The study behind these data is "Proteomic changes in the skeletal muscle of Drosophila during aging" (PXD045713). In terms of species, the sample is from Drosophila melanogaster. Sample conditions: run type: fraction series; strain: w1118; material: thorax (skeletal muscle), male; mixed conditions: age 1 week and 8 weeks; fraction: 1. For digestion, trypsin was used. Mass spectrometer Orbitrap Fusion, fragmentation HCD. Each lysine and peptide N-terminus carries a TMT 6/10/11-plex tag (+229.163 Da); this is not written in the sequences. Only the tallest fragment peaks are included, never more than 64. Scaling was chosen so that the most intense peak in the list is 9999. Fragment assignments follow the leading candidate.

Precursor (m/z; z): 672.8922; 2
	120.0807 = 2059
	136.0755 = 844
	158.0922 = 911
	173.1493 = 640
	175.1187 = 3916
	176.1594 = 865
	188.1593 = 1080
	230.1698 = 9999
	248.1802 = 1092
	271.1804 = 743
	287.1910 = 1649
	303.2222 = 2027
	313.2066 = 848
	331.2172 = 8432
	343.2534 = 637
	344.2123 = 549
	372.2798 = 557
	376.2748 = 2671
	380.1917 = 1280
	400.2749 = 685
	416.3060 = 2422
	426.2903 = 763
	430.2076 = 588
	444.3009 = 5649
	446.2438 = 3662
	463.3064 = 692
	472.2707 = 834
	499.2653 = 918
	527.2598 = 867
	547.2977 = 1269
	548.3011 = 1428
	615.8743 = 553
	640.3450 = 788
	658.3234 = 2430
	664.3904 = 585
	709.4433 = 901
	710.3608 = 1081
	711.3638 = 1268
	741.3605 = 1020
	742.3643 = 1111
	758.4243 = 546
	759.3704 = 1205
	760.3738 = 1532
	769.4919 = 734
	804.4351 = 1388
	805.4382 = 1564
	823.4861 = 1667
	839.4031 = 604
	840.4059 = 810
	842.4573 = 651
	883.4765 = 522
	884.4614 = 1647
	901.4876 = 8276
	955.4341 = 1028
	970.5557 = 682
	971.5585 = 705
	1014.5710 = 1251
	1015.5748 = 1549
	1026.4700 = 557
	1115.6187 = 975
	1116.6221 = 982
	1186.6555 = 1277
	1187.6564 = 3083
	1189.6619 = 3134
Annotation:
  175.1187 y1+
  804.4351 y7+
  901.4876 y8+
  1014.5710 y9+
  331.2172 b1+
  444.3009 b2+
  709.4433 b5+
  823.4861 b6+
  970.5557 b7+
  158.0922 y1-NH3+
  883.4765 y8-H2O+
  884.4614 y8-NH3+
  426.2903 b2-H2O+
  303.2222 a1+
  416.3060 a2+
  380.1917 int(PPAN)
  430.2076 int(PANF)
  527.2598 int(PPANF)
  640.3450 int(PPANFI)
  120.0807 immonium F
  230.1698 tag ion
  971.5585 b7+ isotope
  1015.5748 y9+ isotope
Likeliest peptide: TIPPANFISR, probability 99%
Modified residues: only the fixed ones
Elemental formula: C59[13C]4H102N15[15N]O16
Calculated monoisotopic mass: 1343.7764 Da
Cleavages seen: 7 of 9
Taxon: Drosophila melanogaster
Stretches of unproven order: P4-A5, I8-S9